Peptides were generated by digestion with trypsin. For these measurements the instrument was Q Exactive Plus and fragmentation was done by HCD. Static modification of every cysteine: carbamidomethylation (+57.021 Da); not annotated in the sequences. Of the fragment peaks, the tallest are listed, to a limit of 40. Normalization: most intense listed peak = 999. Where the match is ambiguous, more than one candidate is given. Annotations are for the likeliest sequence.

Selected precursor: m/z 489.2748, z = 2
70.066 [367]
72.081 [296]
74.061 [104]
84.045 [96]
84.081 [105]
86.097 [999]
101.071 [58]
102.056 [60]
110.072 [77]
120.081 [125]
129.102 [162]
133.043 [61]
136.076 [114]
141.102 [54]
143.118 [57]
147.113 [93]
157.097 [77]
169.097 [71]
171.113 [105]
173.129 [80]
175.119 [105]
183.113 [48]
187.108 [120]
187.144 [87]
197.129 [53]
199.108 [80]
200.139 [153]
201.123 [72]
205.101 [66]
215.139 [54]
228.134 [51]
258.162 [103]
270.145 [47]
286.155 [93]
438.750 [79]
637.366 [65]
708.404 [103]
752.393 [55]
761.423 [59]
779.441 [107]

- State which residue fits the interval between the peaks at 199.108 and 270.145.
  They sit 71.037 apart, and that matches alanine (A) (residue mass 71.037).

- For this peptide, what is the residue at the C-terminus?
  Arginine (R)

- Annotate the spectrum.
  175.119 = y1+ +R, 637.366 = y5+, 708.404 = y6+ +A, 779.441 = y7+ +A, 438.750 = y8++ +P, 199.108 = b2+ +TP, 270.145 = b3+ +A, 74.061 = a1+, 171.113 = a2+, 141.102 = internal PA-CO, 169.097 = internal PA, 187.144 = internal TI-CO, 197.129 = internal TI-H2O, 215.139 = internal TI, 70.066 = immonium P, 86.097 = immonium L/I, 120.081 = immonium F

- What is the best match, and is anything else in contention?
  TPAATITFR
Confidence: 99%